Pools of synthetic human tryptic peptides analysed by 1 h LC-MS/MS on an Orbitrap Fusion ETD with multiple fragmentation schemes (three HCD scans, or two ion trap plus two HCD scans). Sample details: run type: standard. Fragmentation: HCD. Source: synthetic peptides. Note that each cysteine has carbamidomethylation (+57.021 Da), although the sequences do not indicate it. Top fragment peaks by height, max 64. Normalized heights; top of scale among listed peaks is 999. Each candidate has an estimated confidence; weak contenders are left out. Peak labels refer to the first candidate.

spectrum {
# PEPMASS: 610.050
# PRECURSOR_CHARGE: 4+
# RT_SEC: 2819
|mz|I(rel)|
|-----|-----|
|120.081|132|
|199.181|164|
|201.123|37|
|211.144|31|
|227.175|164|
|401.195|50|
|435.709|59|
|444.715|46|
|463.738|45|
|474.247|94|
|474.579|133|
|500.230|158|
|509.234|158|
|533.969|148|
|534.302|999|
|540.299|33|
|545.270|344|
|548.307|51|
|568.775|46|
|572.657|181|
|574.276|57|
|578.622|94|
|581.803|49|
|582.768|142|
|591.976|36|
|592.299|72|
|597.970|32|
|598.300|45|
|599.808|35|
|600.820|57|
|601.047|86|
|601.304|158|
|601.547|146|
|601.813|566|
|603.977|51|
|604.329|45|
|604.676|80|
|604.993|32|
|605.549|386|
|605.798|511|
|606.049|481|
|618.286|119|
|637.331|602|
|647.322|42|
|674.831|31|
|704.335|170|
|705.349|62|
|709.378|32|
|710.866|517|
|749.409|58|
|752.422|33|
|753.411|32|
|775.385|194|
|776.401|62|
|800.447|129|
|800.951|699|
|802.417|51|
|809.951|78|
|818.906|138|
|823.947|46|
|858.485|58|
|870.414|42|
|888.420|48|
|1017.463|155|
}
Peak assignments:
- 463.738: y8^2
- 545.270: y9^2 +Y
- 601.813: y10^2 +L
- 637.331: y11^2 +A
- 710.866: y12^2 +F
- 474.247: y12^3
- 775.385: y13^2 +E
- 818.906: y14^2 +S
- 578.622: y15^3 +P
- 647.322: b5
- 704.335: b6 +G
- 401.195: b7^2 +P
- 888.420: b8 +S
- 444.715: b8^2
- 1017.463: b9 +E
- 509.234: b9^2
- 582.768: b10^2 +F
- 618.286: b11^2 +A
- 674.831: b12^2 +L
- 870.414: b8-H2O
- 435.709: b8-H2O^2
- 500.230: b9-H2O^2
- 605.549: prec-H2O^4
- 605.798: prec-NH3^4
- 120.081: F immonium
- 474.579: y12^3 isotope
- 606.049: prec-NH3^4 isotope
Likeliest peptide: FRVEDGPSEFALYIVHESGER
Estimated probability: 90%
Modifications: none
Formula: C109H161N29O35